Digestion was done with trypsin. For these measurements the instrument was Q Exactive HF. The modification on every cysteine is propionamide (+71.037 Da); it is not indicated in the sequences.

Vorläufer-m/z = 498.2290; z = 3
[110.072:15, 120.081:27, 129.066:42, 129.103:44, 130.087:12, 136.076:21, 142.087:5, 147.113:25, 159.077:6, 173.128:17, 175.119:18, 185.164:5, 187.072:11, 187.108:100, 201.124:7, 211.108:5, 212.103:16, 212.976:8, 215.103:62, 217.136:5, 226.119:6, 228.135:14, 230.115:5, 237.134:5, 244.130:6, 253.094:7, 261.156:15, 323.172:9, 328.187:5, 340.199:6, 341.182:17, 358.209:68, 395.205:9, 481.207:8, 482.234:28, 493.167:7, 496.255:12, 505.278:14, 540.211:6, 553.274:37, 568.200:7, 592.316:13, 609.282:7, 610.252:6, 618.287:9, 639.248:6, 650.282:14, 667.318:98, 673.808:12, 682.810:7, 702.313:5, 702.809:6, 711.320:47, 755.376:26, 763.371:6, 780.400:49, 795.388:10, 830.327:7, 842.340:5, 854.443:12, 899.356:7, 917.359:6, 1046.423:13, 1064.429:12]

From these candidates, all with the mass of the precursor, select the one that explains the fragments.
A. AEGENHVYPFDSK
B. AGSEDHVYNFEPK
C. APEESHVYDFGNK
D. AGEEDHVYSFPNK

D

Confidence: firm, 99%
Assigned peaks:
147.11,y1
261.16,y2
358.21,y3
505.28,y4
592.32,y5
755.38,y6
854.44,y7
496.26,y8++
618.29,y10++
682.81,y11++
711.32,y12++
129.07,b2
129.10,y1-H2O
130.09,y1-NH3
244.13,y2-NH3
340.20,y3-H2O
341.18,y3-NH3
609.28,y10-H2O++
673.81,y11-H2O++
702.31,y12-H2O++
702.81,y12-NH3++
230.12,a3
481.21,internal-EDHV
110.07,immonium H
120.08,immonium F
136.08,immonium Y